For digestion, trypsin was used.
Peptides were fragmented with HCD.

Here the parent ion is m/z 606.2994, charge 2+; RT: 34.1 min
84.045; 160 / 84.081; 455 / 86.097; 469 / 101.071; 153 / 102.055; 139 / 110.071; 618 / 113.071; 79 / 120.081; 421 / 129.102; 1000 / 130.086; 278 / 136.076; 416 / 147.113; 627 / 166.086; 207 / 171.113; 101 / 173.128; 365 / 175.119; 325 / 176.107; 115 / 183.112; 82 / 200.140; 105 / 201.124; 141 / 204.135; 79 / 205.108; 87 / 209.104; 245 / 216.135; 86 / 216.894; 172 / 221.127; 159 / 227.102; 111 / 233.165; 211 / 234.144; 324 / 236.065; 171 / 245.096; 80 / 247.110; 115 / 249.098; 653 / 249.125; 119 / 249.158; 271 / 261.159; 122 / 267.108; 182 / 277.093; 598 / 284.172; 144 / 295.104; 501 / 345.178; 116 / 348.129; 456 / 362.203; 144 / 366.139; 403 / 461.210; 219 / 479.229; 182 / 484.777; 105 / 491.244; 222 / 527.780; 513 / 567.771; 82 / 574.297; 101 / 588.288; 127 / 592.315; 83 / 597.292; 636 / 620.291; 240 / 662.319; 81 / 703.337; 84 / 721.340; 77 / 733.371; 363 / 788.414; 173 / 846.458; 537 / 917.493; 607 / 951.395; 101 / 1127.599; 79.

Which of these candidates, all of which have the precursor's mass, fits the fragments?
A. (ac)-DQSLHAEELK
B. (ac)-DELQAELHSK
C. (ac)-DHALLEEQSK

C, sequence (ac)-DHALLEEQSK. b and y ion matches: 2 for A, 3 for B and 14 for C.

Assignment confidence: 85%
Marked peaks: 84.045: Imm-E-H2O, 84.081: Imm-K-NH3, 86.097: Imm-L/I, 101.071: Imm-Q, 102.055: Imm-E, 110.071: Imm-H, 129.102: y1-H2O, 130.086: y1-NH3, 147.113: y1, 209.104: internal HA, 216.135: y2-H2O, 234.144: y2, 267.108: a2, 277.093: b2-H2O, 295.104: b2, 345.178: y3-NH3, 348.129: b3-H2O, 362.203: y3, 366.139: b3, 461.210: b4-H2O, 479.229: b4, 491.244: y4, 527.780: y9^2, 574.297: b5-H2O, 592.315: b5, 597.292: precursor-H2O^2, 620.291: y5, 703.337: b6-H2O, 721.340: b6, 733.371: y6, 846.458: y7, 917.493: y8